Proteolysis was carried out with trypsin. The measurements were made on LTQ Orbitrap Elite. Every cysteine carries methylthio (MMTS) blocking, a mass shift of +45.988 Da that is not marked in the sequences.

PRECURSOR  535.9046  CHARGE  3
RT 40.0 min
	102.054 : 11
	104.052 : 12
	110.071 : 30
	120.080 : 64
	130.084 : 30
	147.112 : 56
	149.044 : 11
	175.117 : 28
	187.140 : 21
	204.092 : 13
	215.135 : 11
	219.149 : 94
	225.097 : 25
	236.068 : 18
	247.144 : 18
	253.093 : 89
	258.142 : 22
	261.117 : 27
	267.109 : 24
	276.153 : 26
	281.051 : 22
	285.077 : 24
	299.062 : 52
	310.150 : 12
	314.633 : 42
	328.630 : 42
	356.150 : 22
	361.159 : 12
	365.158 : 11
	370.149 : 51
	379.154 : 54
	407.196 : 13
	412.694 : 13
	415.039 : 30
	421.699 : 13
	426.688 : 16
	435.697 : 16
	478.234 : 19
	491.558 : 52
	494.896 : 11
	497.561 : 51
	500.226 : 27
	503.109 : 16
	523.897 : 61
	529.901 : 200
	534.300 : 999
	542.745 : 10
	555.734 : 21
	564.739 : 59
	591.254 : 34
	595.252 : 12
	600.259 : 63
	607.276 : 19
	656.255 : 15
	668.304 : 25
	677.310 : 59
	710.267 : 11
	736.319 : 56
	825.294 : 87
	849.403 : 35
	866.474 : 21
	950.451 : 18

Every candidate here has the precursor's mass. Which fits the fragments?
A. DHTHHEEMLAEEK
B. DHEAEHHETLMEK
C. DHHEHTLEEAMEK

Chosen: C (DHHEHTLEEAMEK). b and y ions that find a matching peak: 7 for A, 6 for B and 16 for C.

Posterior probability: 0.99
Peak identities: 147.112: y1, 276.153: y2, 407.196: y3, 478.234: y4, 607.276: y5, 736.319: y6, 849.403: y7, 950.451: y8, 677.310: y11^2, 497.561: y12^3, 253.093: b2, 656.255: b5, 328.630: b5^2, 379.154: b6^2, 435.697: b7^2, 564.739: b9^2, 600.259: b10^2, 130.084: y1-17, 258.142: y2-18, 668.304: y11-18^2, 370.149: b6-18^2, 426.688: b7-18^2, 555.734: b9-18^2, 591.254: b10-18^2, 225.097: a2, 529.901: prec-18^3, 102.054: immonium E, 104.052: immonium M, 110.071: immonium H